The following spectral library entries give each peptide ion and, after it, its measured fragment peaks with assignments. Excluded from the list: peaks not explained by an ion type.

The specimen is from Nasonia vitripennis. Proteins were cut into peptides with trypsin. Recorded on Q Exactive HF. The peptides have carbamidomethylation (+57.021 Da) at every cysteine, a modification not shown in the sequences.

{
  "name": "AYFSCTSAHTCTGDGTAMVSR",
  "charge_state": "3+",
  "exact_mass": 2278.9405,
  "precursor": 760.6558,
  "m_z": [175.119, 207.113, 235.108, 262.151, 361.220, 382.175, 492.261, 563.297, 687.798, 696.803, 721.366, 732.321, 775.838, 817.353, 826.361, 836.397, 893.415, 897.373, 906.377, 940.890, 949.895, 994.461, 1014.421, 1023.427, 1154.494, 1255.540, 1392.600],
  "ab": [6.6, 100.0, 61.5, 8.4, 5.9, 8.6, 9.2, 13.1, 7.1, 13.7, 29.2, 5.7, 11.3, 7.6, 17.5, 5.7, 15.5, 8.5, 25.9, 16.6, 61.0, 13.4, 12.4, 48.9, 16.3, 23.5, 9.9],
  "ion": ["y1", "a2", "b2", "y2", "y3", "b3", "y4", "y5", "y13-H2O^2+", "y13^2+", "y7", "y14^2+", "y15^2+", "y16-H2O^2+", "y16^2+", "y8", "y9", "y17-H2O^2+", "y17^2+", "y18-H2O^2+", "y18^2+", "y10", "y19-H2O^2+", "y19^2+", "y11", "y12", "y13"]
}
Estimated probability: 99%